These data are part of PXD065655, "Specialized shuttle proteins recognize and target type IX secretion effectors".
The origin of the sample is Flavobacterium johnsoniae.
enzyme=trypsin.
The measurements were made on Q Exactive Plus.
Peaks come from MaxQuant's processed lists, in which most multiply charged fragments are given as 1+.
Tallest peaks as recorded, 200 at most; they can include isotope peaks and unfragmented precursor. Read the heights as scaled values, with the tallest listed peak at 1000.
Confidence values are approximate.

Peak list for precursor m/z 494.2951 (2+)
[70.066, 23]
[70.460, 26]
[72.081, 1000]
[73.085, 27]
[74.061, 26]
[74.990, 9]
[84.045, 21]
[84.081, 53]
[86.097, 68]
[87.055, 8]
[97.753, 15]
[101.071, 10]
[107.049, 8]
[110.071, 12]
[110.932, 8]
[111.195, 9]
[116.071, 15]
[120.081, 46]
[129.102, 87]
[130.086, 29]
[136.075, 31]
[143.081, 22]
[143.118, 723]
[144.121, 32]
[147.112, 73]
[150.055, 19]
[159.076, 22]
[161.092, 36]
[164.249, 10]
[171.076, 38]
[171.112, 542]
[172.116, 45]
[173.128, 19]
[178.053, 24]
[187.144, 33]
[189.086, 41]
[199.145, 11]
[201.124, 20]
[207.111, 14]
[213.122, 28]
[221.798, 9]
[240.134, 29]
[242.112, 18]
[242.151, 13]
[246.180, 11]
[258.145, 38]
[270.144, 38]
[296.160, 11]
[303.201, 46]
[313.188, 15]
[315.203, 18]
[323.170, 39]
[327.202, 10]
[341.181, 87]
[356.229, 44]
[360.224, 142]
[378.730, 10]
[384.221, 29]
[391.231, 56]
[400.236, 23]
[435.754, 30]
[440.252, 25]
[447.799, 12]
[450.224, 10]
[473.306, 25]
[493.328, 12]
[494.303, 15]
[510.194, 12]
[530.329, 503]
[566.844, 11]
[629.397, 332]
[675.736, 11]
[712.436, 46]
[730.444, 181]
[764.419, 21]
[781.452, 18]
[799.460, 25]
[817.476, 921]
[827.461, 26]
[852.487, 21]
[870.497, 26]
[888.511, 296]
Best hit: VASTVGLGGVK (prob. 99%)
Modifications: none; Calculated mass: 986.5760 Da; Precursor mass error: -0.4 ppm; Matched intensity: 87%; Cleavages seen: 10 of 10; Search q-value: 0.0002; Observed mass: 986.576 Da
What each peak is: 72.081 = immonium V, 817.476 = y_9, 143.118 = a_2, 171.112 = b_2, 530.329 = y_6, 629.397 = y_7, 888.511 = y_10, 730.444 = y_8, 360.224 = y_4, 129.102 = y_1-H2O, 341.181 = b_4-H2O, 147.112 = y_1, 86.097 = immonium L/I, 84.081 = immonium K-NH3, 303.201 = y_3, 712.436 = y_8-H2O, 172.116 = b_2 isotope, 189.086 = internal ST, 171.076 = internal ST-H2O, 258.145 = b_3, 161.092 = internal ST-CO, 144.121 = a_2 isotope, 435.754 = y_10-H2O(2+), 240.134 = b_3-H2O, 130.086 = y_1-NH3, 73.085 = immonium V isotope, 870.497 = y_10-H2O, 74.061 = immonium T, 799.460 = y_9-H2O, 473.306 = y_5, 440.252 = b_5-H2O, 400.236 = y_9-H2O(2+), 159.076 = internal AS, 201.124 = internal TV, 173.128 = internal TV-CO, 315.203 = y_7(2+), 246.180 = y_2, 327.202 = internal VGLG